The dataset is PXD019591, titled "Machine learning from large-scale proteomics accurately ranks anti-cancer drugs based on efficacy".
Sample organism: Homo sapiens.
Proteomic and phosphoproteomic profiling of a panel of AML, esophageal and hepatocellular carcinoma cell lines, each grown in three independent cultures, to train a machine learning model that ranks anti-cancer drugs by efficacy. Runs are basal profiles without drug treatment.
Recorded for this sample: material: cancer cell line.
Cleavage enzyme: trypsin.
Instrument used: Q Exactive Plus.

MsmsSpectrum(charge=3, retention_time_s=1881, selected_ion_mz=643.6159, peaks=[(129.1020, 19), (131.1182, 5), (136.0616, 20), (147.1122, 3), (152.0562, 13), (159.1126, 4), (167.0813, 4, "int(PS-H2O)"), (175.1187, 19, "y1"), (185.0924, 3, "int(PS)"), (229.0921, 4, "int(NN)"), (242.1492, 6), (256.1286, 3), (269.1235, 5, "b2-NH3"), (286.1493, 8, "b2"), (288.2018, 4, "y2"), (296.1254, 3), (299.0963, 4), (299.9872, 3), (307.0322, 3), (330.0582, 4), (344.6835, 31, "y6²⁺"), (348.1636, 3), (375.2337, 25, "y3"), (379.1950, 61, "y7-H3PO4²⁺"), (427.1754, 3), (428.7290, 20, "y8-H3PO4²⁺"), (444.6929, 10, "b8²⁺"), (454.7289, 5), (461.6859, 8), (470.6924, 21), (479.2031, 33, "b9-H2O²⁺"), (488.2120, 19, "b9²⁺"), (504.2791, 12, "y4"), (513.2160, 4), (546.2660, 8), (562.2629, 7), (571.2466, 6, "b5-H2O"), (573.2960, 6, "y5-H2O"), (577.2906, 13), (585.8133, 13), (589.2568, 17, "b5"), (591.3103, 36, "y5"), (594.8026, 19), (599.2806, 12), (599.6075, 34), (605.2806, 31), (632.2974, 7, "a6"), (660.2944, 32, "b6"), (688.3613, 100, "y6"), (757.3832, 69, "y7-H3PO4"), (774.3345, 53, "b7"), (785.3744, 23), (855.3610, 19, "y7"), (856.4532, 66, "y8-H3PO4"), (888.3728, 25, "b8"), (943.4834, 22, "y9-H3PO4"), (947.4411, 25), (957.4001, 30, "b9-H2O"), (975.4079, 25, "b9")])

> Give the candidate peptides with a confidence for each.
ERESSANNSVS[+79.9663]PSESLR (confident)